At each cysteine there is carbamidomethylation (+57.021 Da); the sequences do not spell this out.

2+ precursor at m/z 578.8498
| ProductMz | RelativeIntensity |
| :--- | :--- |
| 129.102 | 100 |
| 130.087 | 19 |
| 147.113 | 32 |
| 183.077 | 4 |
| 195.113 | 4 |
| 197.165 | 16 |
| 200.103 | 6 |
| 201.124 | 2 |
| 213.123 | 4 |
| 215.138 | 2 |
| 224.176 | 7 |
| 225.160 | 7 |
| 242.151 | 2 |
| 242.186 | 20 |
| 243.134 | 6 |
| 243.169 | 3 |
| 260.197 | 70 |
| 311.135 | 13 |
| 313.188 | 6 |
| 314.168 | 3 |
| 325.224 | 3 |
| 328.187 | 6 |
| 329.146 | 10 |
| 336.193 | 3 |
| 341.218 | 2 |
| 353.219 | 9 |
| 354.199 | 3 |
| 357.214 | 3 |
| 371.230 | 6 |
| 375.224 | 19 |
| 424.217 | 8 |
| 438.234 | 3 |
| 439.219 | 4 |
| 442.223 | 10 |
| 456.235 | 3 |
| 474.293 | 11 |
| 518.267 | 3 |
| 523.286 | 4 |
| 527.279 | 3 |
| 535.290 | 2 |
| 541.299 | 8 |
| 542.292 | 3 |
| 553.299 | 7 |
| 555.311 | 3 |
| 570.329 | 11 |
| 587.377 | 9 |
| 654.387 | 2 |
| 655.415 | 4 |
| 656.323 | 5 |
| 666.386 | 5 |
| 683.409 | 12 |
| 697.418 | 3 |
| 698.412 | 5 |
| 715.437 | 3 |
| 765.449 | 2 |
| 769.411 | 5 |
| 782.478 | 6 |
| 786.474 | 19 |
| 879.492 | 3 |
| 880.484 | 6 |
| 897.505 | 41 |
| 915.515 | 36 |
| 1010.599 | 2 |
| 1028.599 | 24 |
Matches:
1. KLEAQLVDLK (firm, 99%)
PTMs: none
Formula: C52H93N13O16
Precursor mass error: -1.1 ppm
Intensity explained: 84%
Bonds covered: 9 of 9
From protein: Golgi-associated PDZ and coiled-coil motif-containing protein (GOPC, Q9HD26)
Protein positions: 93-102
Species: Homo sapiens
Neutral mass: 1155.685 Da
Matched peaks: {"y1 +K": 147.113, "y2 +L": 260.197, "y3 +D": 375.224, "y4 +V": 474.293, "y5 +L": 587.377, "y6 +Q": 715.437, "y7 +A": 786.474, "y8 +E": 915.515, "y9 +L": 1028.599, "b2 +KL": 242.186, "b3 +E": 371.230, "b5 +AQ": 570.329, "b6 +L": 683.409, "b7 +V": 782.478, "b8 +D": 897.505, "y1-H2O": 129.102, "y1-NH3": 130.087, "y2-NH3": 243.169, "y3-H2O": 357.214, "y6-H2O": 697.418, "y6-NH3": 698.412, "b2-H2O": 224.176, "b2-NH3": 225.160, "b3-H2O": 353.219, "b3-NH3": 354.199, "b5-NH3": 553.299, "b6-NH3": 666.386, "b7-NH3": 765.449, "b8-H2O": 879.492, "b8-NH3": 880.484, "a6": 655.415, "int AQ": 200.103, "int LE-CO": 215.138, "int QL": 242.151, "int LE": 243.134, "int EAQ-H2O": 311.135, "int AQL": 313.188, "int LVD": 328.187, "int EAQ": 329.146, "int QLV": 341.218}

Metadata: The analysed material came from Homo sapiens. Fragmentation = HCD.